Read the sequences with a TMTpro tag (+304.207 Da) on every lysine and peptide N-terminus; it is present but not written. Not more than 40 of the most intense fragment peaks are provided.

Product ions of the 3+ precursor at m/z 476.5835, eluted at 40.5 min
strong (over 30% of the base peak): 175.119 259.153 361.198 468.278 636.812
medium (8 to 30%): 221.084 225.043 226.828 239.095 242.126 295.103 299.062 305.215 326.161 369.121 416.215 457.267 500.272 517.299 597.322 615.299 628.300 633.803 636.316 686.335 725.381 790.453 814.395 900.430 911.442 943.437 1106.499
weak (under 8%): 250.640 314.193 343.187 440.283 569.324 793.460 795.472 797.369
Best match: YEQADWRR, near certain, 99%
Elemental formula: C57[13C]7H95N17[15N]2O18
Protein match: Uncharacterized protein (Bd1904, Q6MLV0)
Observed mass: 1426.729 Da
Assignments: y1 (175.12), y3-NH3++ (250.64), y3++ (259.15), whole tag (305.22), y2-NH3 (314.19), internal WR (343.19), y6++ (416.22), a1 (440.28), b1 (468.28), y3-NH3 (500.27), y3 (517.30), a2 (569.32), b2 (597.32), y4-NH3 (615.30), y5-NH3 (686.34), b3 (725.38), y6-NH3 (814.40), b5 (911.44), y7-NH3 (943.44)

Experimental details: Sample origin: Bdellovibrio bacteriovorus HD100. Sample details: strain: HD100 and K-12 MG1655; material: cell pellet; genotype: wild type; medium: Ca/HEPES buffer. Cleaved with trypsin. The instrument was Orbitrap Fusion Lumos.